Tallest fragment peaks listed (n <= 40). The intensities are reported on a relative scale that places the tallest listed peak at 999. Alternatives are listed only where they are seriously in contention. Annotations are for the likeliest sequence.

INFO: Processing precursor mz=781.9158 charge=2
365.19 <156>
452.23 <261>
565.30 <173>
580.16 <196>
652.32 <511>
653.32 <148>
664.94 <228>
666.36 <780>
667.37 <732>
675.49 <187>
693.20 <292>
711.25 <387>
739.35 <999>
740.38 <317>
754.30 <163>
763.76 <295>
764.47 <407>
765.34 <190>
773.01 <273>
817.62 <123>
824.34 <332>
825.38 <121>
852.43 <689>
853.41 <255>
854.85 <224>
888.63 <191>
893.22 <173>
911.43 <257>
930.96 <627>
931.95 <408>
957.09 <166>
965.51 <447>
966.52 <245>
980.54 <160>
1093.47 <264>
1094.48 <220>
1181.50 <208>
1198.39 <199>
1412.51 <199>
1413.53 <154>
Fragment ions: 739.35 (y7), 852.43 (y8), 652.32 (y6), 965.51 (y9), 711.25 (b6), 824.34 (b7), 740.38 (y7 iso1), 693.20 (b6-H2O), 773.01 (p-H2O 2+), 1093.47 (b10-H2O), 452.23 (y4), 911.43 (b8), 853.41 (y8 iso1), 966.52 (y9 iso1), 664.94 (y12 2+), 1181.50 (y11), 1412.51 (b13), 1198.39 (b11), 580.16 (b5-H2O), 565.30 (y5), 365.19 (y3), 1413.53 (b13 iso1), 653.32 (y6 iso1), 825.38 (b7 iso1)
Proposed sequence: SFFSEIISSISDVK(+4.03) [99%]
Theoretical neutral mass: 1561.8177 Da
Error: -0.4 ppm
Intensity explained: 59%
Bond coverage: 10 of 13
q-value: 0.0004
Measured neutral mass: 1561.817 Da

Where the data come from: Sample organism: Homo sapiens. Conditions of this sample: strain: 293T; material: cell lysate; extract: streptavidin affinity purification. Proteins were cut into peptides with trypsin. Note that the instrument was LTQ Orbitrap Velos. Fragment m/z values are accurate only to about 0.5.